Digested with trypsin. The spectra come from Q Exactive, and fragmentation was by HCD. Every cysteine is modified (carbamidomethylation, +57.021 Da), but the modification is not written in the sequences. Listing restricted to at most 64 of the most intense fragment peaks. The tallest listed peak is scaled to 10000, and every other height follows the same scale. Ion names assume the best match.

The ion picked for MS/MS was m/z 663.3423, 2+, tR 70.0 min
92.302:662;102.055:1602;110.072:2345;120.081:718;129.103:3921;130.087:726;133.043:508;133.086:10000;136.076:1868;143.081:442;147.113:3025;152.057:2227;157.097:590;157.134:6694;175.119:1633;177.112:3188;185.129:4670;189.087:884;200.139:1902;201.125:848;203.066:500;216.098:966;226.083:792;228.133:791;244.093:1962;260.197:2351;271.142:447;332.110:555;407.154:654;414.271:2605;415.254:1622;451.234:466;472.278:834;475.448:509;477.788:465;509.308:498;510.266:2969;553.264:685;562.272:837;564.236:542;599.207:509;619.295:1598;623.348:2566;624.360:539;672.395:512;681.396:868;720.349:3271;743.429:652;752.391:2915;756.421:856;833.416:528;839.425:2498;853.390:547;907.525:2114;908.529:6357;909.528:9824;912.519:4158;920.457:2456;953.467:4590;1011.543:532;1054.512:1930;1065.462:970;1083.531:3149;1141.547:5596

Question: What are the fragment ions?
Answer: a2 157.134; y10 1141.547; b2 185.129; y8 953.467; y4 510.266; y6 752.391; y5 623.348; y7 839.425; y9 1054.512; y1 175.119; imm(E) 102.055; y10-H2O++ 562.272; imm(F) 120.081

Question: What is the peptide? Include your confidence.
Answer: ALSTNSELSTFR
How sure: 99%